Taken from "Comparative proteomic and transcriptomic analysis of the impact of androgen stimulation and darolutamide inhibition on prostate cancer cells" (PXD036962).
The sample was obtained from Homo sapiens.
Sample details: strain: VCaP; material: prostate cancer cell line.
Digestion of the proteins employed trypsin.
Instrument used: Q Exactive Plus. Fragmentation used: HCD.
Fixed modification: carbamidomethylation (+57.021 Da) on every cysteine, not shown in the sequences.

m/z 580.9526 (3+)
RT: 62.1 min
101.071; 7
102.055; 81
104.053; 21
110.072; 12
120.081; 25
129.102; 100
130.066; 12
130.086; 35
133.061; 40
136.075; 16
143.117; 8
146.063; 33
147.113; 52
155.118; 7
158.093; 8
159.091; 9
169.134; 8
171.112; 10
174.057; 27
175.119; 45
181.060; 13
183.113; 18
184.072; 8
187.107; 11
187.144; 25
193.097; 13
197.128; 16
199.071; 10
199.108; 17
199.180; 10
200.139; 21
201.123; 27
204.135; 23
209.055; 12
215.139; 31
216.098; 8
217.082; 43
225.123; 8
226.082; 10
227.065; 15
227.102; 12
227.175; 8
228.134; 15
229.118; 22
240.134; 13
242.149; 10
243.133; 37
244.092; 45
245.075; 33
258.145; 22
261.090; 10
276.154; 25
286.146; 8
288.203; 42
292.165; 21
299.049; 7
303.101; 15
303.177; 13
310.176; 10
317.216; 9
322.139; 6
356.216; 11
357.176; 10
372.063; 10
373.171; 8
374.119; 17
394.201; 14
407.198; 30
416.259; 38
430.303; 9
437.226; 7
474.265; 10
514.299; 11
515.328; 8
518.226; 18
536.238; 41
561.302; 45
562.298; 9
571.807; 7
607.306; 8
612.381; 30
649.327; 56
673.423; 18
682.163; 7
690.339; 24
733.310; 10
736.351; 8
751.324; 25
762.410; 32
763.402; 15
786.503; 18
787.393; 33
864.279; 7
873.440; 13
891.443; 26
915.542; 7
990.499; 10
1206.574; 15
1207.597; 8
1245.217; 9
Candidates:
#1 DQYKSEVELLEMEK: secure
Formula: C75H121N17O28S
Theoretical neutral mass: 1739.8288 Da
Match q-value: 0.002
Protein match: MORC family CW-type zinc finger protein 3 (MORC3, Q14149)
Protein positions: 831-844
Protein's organism: Homo sapiens
Neutral mass: 1739.836 Da
Order not shown by the fragments: D1-Q2, Y3-K4, S5-E6
Peak annotations: 101.071: imm Q; 102.055: imm E; 104.053: imm M; 129.102: y1-18; 130.066: y2-17^2+; 130.086: y1-17; 136.075: imm Y; 147.113: y1; 216.098: a2; 226.082: b2-18; 227.065: b2-17; 244.092: b2; 258.145: y2-18; 276.154: y2; 356.216: ELL internal; 407.198: y3; 437.226: y7-18^2+; 518.226: b4-17; 536.238: y4; 649.327: y5; 733.310: b6-18; 751.324: b6; 762.410: y6; 873.440: y7-18; 891.443: y7; 990.499: y8; 1206.574: y10